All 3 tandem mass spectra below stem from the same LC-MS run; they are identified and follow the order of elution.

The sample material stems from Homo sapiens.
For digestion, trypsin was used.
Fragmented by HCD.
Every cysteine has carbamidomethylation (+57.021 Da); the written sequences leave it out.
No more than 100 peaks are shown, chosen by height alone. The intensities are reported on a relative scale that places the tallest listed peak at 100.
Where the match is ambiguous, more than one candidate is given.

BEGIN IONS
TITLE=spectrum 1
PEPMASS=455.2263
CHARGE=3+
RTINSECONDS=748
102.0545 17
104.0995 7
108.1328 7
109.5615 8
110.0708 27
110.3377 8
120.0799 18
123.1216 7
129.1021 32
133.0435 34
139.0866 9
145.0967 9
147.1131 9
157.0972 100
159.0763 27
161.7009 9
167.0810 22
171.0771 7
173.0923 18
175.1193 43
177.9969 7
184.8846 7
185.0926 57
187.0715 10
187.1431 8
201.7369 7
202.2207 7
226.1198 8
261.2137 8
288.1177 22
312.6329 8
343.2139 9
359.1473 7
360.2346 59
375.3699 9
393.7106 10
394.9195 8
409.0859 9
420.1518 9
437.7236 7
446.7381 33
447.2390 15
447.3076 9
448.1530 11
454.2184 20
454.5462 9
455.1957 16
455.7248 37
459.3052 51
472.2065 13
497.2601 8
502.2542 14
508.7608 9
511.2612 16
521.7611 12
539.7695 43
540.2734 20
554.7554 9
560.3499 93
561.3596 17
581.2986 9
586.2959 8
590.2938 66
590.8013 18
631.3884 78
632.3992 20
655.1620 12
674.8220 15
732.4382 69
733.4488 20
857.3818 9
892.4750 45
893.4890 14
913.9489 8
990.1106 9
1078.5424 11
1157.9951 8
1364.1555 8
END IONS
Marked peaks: 175.1193 is y1 +R | 360.2346 is y3 +GK | 459.3052 is y4 +V | 560.3499 is y5 +T | 631.3884 is y6 +A | 732.4382 is y7 +T | 892.4750 is y8 +C | 446.7381 is y8++ | 511.2612 is y9++ +E | 1078.5424 is y10 +G | 539.7695 is y10++ | 590.2938 is y11++ +T | 185.0926 is b2 +(ac)-AA | 472.2065 is b5 +TGE | 343.2139 is y3-NH3 | 502.2542 is y9-H2O++ | 167.0810 is b2-H2O | 157.0972 is a2 | 145.0967 is int. AT-CO | 159.0763 is int. TG | 173.0923 is int. AT | 187.0715 is int. GE | 288.1177 is int. TGE | 448.1530 is int. TGEC | 102.0545 is Imm-E | 133.0435 is Imm-C(cam) | 447.2390 is y8++ isotope | 540.2734 is y10++ isotope
Peptide call: (ac)-AATGECTATVGKR
Match probability: 0.99
Formula: C54H94N18O21S | Calculated monoisotopic mass: 1362.6562 Da | Source protein: Kininogen-1 (KNG1, P01042) | Species: Homo sapiens | Precursor neutral mass: 1362.657 Da

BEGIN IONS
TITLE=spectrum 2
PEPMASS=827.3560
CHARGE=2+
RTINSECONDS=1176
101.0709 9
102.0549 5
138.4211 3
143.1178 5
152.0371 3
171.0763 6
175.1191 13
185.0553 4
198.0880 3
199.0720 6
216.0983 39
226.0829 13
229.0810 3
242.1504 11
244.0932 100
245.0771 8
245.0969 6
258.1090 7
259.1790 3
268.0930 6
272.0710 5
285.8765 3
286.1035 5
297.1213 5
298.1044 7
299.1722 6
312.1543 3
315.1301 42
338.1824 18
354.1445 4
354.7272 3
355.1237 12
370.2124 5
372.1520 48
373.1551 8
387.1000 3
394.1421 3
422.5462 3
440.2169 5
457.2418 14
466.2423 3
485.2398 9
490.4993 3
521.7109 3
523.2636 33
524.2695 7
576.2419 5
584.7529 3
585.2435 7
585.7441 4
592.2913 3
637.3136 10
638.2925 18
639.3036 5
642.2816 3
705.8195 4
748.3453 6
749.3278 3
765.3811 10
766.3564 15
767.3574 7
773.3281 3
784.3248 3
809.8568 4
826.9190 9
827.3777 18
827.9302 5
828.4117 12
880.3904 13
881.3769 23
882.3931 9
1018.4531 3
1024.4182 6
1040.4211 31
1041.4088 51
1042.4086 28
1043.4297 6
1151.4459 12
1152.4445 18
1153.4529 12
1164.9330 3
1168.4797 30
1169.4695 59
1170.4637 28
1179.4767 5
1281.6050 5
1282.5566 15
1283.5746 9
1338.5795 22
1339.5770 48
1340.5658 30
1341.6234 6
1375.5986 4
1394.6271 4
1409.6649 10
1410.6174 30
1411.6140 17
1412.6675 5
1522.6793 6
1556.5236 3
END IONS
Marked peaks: 175.1191 is y1 +R | 338.1824 is y2 +Y | 466.2423 is y3 +Q | 523.2636 is y4 +G | 638.2925 is y5 +N(deam) | 766.3564 is y6 +Q | 881.3769 is y7 +D | 1041.4088 is y8 +C | 1169.4695 is y9 +Q | 585.2435 is y9++ | 1282.5566 is y10 +L | 1339.5770 is y11 +G | 1410.6174 is y12 +A | 705.8195 is y12++ | 244.0932 is b2 +NE | 315.1301 is b3 +A | 372.1520 is b4 +G | 485.2398 is b5 +L | 773.3281 is b7 +QC | 749.3278 is y6-NH3 | 1151.4459 is y9-H2O | 1152.4445 is y9-NH3 | 576.2419 is y9-H2O++ | 226.0829 is b2-H2O | 297.1213 is b3-H2O | 298.1044 is b3-NH3 | 354.1445 is b4-H2O | 355.1237 is b4-NH3 | 216.0983 is a2 | 457.2418 is a5 | 242.1504 is int. LQ | 258.1090 is int. EAG | 299.1722 is int. GLQ | 370.2124 is int. AGLQ | 101.0709 is Imm-Q | 102.0549 is Imm-E | 245.0969 is b2 isotope | 373.1551 is b4 isotope | 524.2695 is y4 isotope | 585.7441 is y9++ isotope | 767.3574 is y6 isotope | 1042.4086 is y8 isotope | 1153.4529 is y9-NH3 isotope | 1170.4637 is y9 isotope | 1411.6140 is y12 isotope
Peptide call: NEAGLQCDQN(deam)GQYR
Match probability: 0.98
Formula: C65H100N22O27S | Calculated monoisotopic mass: 1652.6849 Da | Source protein: Thyroglobulin (TG, P01266) | Species: Homo sapiens | Precursor neutral mass: 1652.697 Da

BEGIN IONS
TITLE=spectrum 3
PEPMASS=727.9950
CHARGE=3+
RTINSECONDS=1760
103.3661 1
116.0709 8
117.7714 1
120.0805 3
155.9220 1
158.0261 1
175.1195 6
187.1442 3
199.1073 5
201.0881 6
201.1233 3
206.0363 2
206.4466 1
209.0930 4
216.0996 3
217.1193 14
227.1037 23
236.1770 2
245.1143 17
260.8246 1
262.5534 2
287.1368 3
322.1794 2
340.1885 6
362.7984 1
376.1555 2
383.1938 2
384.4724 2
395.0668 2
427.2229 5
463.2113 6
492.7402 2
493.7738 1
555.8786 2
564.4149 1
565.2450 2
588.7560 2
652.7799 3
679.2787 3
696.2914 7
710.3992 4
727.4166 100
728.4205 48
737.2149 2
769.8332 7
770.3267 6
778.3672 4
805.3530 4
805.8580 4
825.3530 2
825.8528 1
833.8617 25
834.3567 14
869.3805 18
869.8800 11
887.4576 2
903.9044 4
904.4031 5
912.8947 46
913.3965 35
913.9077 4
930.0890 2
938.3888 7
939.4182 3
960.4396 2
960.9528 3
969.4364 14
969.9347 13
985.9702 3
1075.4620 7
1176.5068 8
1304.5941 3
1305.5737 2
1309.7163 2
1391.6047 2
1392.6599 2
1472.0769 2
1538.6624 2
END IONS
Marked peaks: 175.1195 is y1 +R | 463.2113 is y3 +CQ | 679.2787 is y5 +TD | 778.3672 is y6 +V | 938.3888 is y7 +C | 1075.4620 is y8 +H | 1176.5068 is y9 +T | 588.7560 is y9++ | 652.7799 is y10++ +Q | 1391.6047 is y11 +S | 696.2914 is y11++ | 1538.6624 is y12 +F | 769.8332 is y12++ | 805.3530 is y13++ +A | 833.8617 is y14++ +G | 869.3805 is y15++ +A | 912.8947 is y16++ +S | 969.4364 is y17++ +I | 245.1143 is b2 +(ac)-TT | 825.3530 is y14-NH3++ | 903.9044 is y16-H2O++ | 960.4396 is y17-H2O++ | 227.1037 is b2-H2O | 340.1885 is b3-H2O | 427.2229 is b4-H2O | 116.0709 is a1 | 217.1193 is a2 | 201.1233 is int. IS | 216.0996 is int. SQ | 287.1368 is int. SAGA | 120.0805 is Imm-F | 805.8580 is y13++ isotope | 825.8528 is y14-NH3++ isotope | 834.3567 is y14++ isotope | 869.8800 is y15++ isotope | 904.4031 is y16-H2O++ isotope | 913.3965 is y16++ isotope | 969.9347 is y17++ isotope
Peptide call: (ac)-TTISAGAFSQTHCVTDCQR
Match probability: 0.99
Formula: C88H140N28O33S2 | Calculated monoisotopic mass: 2180.9579 Da | Source protein: Thyroglobulin (TG, P01266) | Species: Homo sapiens | Precursor neutral mass: 2180.963 Da